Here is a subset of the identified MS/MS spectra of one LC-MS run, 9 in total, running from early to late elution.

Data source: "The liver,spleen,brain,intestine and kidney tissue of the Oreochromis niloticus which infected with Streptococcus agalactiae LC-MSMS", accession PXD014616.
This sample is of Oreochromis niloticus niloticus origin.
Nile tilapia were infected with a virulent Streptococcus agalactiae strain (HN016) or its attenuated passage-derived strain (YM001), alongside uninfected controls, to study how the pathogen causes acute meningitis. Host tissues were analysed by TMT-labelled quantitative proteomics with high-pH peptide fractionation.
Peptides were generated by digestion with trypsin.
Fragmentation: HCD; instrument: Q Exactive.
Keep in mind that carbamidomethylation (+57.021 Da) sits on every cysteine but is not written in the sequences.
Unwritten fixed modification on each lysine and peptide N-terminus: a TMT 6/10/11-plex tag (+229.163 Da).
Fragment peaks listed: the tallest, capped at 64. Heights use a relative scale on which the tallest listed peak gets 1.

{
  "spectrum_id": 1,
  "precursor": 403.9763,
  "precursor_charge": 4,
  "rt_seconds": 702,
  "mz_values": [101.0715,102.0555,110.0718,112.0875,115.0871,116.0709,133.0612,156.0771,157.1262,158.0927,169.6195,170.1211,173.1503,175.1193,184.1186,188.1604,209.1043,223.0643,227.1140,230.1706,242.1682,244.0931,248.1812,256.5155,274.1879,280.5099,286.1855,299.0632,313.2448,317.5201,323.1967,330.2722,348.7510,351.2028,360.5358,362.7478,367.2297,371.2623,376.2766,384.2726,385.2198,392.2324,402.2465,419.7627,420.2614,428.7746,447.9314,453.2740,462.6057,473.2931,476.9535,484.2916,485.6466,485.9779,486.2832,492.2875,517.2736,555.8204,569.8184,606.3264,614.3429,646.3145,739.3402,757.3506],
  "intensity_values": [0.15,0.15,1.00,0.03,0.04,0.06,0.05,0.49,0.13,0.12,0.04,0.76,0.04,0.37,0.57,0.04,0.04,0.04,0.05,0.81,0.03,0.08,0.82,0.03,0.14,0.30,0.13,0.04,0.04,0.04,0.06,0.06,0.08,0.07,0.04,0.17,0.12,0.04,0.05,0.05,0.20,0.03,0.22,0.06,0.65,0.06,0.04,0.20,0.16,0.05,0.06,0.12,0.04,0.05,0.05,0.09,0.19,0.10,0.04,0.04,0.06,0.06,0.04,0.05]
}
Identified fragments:
imm. Q	101.07
imm. E	102.06
imm. H	110.07
imm. R-NH3	112.09
y1-NH3	158.09
y1	175.12
b1²⁺	184.12
whole tag	230.17
b2³⁺	242.17
internal DQ	244.09
y2	274.19
b3³⁺	280.51
b4³⁺	323.20
b2²⁺	362.75
b1	367.23
y3-NH3	385.22
y3	402.25
b3²⁺	420.26
internal KD	473.29
b4²⁺	484.29
y4	517.27
b6²⁺	606.33
y5	646.31
y6-NH3	757.35
Sequences that fit:
  HKDQEDQVR [very high]
Modifications: only the fixed ones | Mass error: +1.6 ppm

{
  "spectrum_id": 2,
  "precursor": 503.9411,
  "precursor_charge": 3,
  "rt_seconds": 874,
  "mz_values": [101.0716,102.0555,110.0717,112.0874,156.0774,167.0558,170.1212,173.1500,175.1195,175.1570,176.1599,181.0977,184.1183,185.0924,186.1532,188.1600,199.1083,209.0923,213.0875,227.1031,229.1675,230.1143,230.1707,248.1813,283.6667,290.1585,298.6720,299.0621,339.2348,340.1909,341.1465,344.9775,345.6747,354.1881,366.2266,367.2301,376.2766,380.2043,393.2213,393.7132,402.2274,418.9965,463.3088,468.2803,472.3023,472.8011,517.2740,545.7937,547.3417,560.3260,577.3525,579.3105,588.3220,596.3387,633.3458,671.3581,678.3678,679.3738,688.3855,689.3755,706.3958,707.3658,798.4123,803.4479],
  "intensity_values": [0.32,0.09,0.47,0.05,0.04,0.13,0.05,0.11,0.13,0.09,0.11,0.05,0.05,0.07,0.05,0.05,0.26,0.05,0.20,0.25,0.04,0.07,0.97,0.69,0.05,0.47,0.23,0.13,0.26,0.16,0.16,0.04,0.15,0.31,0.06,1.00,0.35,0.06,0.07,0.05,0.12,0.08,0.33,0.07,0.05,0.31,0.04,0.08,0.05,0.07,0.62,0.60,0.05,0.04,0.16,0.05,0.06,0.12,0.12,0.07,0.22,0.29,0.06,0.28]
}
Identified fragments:
imm. Q	101.07
imm. E	102.06
imm. H	110.07
b1²⁺	184.12
internal PD-CO	185.09
internal PE-CO	199.11
internal PE-H2O	209.09
internal PD	213.09
internal PE	227.10
whole tag	230.17
b3²⁺	290.16
a1	339.23
internal PDQ	341.15
b4-NH3²⁺	345.67
b4²⁺	354.19
b1	367.23
y1	376.28
y5-H2O²⁺	393.22
b5-H2O²⁺	393.71
y5²⁺	402.23
y2	463.31
y3-NH3	560.33
y3	577.35
b3	579.31
a4	679.37
y4-H2O	688.39
y4	706.40
b4	707.37
y5	803.45
Sequences that fit:
  HPDQPENSK [very high]
Modifications: only the fixed ones | Mass error: +1.7 ppm

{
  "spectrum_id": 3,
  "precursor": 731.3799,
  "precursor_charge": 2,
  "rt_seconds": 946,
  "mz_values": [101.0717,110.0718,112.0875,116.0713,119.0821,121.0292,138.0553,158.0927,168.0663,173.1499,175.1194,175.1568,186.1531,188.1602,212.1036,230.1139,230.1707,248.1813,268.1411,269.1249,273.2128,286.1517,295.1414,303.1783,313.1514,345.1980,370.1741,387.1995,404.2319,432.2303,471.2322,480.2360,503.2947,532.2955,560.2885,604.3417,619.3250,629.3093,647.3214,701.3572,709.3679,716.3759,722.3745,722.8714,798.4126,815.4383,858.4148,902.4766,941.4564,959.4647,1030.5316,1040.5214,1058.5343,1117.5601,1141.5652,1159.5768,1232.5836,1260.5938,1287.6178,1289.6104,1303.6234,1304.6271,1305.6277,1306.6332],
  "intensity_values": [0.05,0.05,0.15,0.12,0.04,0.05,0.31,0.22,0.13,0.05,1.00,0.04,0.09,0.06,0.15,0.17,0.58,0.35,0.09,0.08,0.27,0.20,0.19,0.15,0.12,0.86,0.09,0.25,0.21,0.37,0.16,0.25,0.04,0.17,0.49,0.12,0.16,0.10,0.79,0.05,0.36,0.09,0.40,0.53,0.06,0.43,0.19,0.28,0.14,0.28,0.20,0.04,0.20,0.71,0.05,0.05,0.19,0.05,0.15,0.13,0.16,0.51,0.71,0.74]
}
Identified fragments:
imm. Q	101.07
imm. R-NH3	112.09
y1-NH3	158.09
y1	175.12
internal PN	212.10
internal TQ	230.11
whole tag	230.17
y2-NH3	286.15
internal QSP-H2O	295.14
y2	303.18
internal QSP	313.15
b1	345.20
y3-NH3	387.20
b2	432.23
y4	503.29
a3	532.30
b3	560.29
y5	604.34
a4	619.33
b4-H2O	629.31
b4	647.32
y6-NH3	701.36
p-H2O²⁺	722.37
p-NH3²⁺	722.87
y7-NH3	798.41
y7	815.44
b6	858.41
y8	902.48
b7-H2O	941.46
b7	959.46
y9	1030.53
b8-H2O	1040.52
b8	1058.53
y10	1117.56
b9-H2O	1141.57
b9	1159.58
Sequences that fit:
  DSQSPNTVTQR [very high]
Modifications: only the fixed ones | Mass error: +2.1 ppm

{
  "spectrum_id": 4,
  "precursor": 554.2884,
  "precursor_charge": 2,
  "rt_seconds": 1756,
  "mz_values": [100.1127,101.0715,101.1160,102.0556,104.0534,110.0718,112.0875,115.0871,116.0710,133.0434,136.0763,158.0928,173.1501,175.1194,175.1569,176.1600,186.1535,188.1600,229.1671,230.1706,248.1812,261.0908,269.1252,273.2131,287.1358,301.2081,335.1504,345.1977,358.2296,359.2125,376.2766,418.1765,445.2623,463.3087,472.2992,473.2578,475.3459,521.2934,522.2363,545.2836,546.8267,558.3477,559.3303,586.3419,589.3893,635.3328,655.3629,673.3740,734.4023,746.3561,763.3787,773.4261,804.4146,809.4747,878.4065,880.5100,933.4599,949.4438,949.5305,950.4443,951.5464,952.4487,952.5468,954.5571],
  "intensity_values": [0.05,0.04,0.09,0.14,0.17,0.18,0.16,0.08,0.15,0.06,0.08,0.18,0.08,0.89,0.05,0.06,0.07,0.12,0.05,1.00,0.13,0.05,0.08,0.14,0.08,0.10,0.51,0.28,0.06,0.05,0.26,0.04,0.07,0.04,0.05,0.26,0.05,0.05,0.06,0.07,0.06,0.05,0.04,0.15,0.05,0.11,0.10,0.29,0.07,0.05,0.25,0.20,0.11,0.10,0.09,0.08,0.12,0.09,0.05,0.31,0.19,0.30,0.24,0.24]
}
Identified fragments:
imm. Q	101.07
imm. E	102.06
imm. M	104.05
imm. R-NH3	112.09
y1-NH3	158.09
y1	175.12
whole tag	230.17
y2-NH3	287.14
b1	345.20
y3-NH3	418.18
a2	445.26
b2	473.26
y4	522.24
p-H2O²⁺	545.28
a3	558.35
b3	586.34
b4-H2O	655.36
b4	673.37
y6-NH3	746.36
y6	763.38
b5	804.41
b6	933.46
Sequences that fit:
  DQLSMER [very high]
Modifications: only the fixed ones | Mass error: +2.7 ppm

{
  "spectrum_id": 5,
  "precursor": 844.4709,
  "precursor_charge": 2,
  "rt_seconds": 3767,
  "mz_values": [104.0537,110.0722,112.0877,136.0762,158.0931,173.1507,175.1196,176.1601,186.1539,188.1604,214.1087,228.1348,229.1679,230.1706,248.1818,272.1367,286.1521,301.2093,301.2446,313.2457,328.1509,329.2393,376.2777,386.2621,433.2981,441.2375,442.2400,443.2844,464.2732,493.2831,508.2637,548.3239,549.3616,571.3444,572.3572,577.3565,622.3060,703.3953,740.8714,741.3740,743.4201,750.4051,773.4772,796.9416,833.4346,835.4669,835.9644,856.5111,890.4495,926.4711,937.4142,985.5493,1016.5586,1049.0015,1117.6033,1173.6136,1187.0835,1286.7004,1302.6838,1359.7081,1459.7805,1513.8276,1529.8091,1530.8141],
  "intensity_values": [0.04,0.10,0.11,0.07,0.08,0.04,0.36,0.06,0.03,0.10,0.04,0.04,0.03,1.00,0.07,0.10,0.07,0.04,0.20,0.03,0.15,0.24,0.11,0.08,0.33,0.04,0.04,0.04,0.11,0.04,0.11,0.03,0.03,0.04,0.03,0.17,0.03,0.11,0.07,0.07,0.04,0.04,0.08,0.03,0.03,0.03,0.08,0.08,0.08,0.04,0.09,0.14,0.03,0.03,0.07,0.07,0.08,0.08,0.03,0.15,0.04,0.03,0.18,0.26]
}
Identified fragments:
imm. M	104.05
imm. R-NH3	112.09
y1-NH3	158.09
y1	175.12
whole tag	230.17
y2-NH3	272.14
a1	301.24
b1	329.24
b2	386.26
b3	443.28
b4	571.34
y5	572.36
y6	703.40
b6	743.42
p-H2O²⁺	835.47
p-NH3²⁺	835.96
b7	856.51
b8	985.55
y9	1016.56
y10	1117.60
b10	1173.61
b11	1286.70
y12	1302.68
y13	1359.71
b13	1513.83
Sequences that fit:
  VGGQTALEMGLINR [very high]
Modifications: only the fixed ones | Mass error: -1.0 ppm

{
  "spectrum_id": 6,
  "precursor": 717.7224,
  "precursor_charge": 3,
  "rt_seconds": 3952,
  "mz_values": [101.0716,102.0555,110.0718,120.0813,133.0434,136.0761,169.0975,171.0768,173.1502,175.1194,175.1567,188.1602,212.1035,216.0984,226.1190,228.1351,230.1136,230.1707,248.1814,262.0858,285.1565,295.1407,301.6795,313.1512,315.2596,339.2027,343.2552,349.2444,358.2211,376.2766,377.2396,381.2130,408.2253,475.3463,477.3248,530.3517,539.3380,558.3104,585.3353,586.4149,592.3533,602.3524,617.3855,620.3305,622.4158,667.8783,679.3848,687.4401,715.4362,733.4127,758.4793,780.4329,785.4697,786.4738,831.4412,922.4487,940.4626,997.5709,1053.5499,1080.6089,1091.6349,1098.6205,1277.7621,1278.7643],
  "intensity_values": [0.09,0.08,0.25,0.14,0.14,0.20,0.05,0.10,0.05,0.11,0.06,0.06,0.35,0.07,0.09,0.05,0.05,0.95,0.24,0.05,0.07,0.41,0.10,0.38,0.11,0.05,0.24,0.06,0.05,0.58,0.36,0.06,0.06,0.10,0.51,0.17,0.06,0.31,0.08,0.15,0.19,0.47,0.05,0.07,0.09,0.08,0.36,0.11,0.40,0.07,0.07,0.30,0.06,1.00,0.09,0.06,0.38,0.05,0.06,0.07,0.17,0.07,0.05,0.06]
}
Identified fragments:
imm. Q	101.07
imm. F	120.08
imm. C(cam)	133.04
internal AP	169.10
internal PN	212.10
internal NT	216.10
internal PQ	226.12
whole tag	230.17
internal CT	262.09
internal PNT-H2O	295.14
internal PNT	313.15
internal PQI	339.20
a1	349.24
y1	376.28
b1	377.24
y2	477.32
y3	592.35
b3	602.35
y4	679.38
a4	687.44
b4	715.44
a5	758.48
y5	780.43
b5	786.47
y6-H2O	922.45
y6	940.46
b7	997.57
y7	1053.55
b8-H2O	1080.61
b8	1098.62
Sequences that fit:
  FPQIAPNTLCTSDTK [very high]
Modifications: only the fixed ones | Mass error: +0.3 ppm

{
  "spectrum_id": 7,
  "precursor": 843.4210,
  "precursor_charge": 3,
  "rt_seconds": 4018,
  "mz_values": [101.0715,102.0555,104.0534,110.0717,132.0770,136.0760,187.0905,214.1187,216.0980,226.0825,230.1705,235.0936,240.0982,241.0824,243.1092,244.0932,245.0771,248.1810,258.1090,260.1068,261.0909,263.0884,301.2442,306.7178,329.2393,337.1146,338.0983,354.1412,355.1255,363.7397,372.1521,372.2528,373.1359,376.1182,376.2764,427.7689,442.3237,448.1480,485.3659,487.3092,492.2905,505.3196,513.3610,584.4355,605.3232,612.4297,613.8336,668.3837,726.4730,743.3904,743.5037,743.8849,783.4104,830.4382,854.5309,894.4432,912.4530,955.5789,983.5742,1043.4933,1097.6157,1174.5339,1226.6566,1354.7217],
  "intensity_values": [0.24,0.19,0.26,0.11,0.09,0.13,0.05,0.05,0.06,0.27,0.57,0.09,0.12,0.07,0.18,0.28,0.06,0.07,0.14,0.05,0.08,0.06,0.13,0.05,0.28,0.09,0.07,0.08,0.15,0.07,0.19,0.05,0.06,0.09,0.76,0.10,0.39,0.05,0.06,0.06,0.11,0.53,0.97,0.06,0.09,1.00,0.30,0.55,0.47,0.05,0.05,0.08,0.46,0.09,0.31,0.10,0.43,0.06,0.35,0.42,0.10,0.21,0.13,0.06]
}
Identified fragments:
imm. Q	101.07
imm. E	102.06
imm. M	104.05
imm. Y	136.08
internal VN	214.12
internal EN-CO	216.10
internal EN-H2O	226.08
whole tag	230.17
internal MM-CO	235.09
internal QE-H2O	240.10
internal NQ	243.11
internal EN	244.09
internal ED	245.08
internal QE	258.11
internal QM	260.11
internal ME	261.09
internal MM	263.09
a1	301.24
b1	329.24
internal NQE-H2O	354.14
internal ENE-H2O	355.13
internal NQE	372.15
internal ENE	373.14
internal MED	376.12
y1	376.28
b2	442.32
a3	485.37
y2-H2O	487.31
y2	505.32
b3	513.36
a4	584.44
b4	612.43
y3	668.38
b5	726.47
y4	783.41
b6	854.53
y5-H2O	894.44
y5	912.45
a7	955.58
b7	983.57
y6	1043.49
b8	1097.62
y7	1174.53
b9	1226.66
b10	1354.72
Sequences that fit:
  VLAVNQENEQMMEDYEK [very high]
Modifications: only the fixed ones | Mass error: +2.8 ppm

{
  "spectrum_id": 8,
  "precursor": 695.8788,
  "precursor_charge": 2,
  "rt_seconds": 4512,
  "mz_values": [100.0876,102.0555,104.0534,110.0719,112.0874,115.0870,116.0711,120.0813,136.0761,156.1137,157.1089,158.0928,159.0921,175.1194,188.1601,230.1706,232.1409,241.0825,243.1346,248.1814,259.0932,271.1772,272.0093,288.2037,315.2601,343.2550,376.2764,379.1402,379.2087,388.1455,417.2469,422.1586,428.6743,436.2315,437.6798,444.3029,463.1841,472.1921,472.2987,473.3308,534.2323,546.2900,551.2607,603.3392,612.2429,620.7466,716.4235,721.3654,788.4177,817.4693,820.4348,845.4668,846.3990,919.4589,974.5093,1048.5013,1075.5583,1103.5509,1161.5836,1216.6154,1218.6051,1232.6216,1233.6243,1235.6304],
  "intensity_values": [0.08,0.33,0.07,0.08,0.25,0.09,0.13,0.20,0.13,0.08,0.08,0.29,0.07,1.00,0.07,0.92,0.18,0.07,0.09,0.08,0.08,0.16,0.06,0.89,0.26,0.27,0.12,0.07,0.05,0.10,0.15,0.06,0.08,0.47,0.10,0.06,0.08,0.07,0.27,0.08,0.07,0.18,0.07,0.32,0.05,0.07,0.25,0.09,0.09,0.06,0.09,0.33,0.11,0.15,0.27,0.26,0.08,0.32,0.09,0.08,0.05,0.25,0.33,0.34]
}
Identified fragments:
imm. E	102.06
imm. M	104.05
imm. R-NH3	112.09
y1-H2O	157.11
y1-NH3	158.09
y1	175.12
whole tag	230.17
internal EE-H2O	241.08
internal LE	243.13
internal EE	259.09
y2-NH3	271.18
y2	288.20
a1	315.26
b1	343.26
y3	417.25
a2	444.30
b2	472.30
y4	546.29
b3	603.34
b4	716.42
y6	788.42
a5	817.47
b5	845.47
y7	919.46
b6	974.51
y8	1048.50
a7	1075.56
b7	1103.55
Sequences that fit:
  IEMLEEELR [very high]
Modifications: only the fixed ones | Mass error: +3.9 ppm

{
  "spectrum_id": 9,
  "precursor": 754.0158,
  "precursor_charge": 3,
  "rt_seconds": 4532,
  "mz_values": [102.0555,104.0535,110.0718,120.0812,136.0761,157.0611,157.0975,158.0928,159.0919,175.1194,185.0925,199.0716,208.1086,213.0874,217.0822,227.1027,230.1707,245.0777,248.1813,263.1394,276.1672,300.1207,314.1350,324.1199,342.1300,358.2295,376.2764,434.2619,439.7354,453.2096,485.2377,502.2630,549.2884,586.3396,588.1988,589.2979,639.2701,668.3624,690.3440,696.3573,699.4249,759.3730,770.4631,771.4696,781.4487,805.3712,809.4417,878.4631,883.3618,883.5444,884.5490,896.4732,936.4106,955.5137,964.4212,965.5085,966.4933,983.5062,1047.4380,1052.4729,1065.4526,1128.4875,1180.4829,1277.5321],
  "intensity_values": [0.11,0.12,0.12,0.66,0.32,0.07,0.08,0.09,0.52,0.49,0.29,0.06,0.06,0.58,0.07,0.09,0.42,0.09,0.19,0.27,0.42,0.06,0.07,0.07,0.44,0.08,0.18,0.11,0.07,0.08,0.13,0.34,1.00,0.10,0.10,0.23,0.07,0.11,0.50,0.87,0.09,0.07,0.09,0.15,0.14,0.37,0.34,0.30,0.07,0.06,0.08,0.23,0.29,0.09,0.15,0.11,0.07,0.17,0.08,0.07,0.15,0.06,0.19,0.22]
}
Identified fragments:
imm. E	102.06
imm. M	104.05
imm. F	120.08
internal SP-CO	157.10
y1-NH3	158.09
y1	175.12
internal SP	185.09
internal DT-H2O	199.07
internal PD	213.09
internal DT	217.08
internal PE	227.10
whole tag	230.17
internal DE	245.08
y2	276.17
internal SPD	300.12
internal SPE	314.14
internal PDE-H2O	324.12
internal PDE	342.13
b2	434.26
y4-NH3	485.24
y4	502.26
b3	549.29
internal PDEMD	588.20
y5	589.30
y11²⁺	639.27
a4	668.36
y6	690.34
b4	696.36
a5	781.45
y7	805.37
b5	809.44
b6-H2O	878.46
b6	896.47
y8	936.41
a7	955.51
b7	983.51
y9-H2O	1047.44
y9	1065.45
y10	1180.48
y11	1277.53
Sequences that fit:
  GFDFLSSPDEMDTSPETR [very high]
Modifications: only the fixed ones | Mass error: +2.3 ppm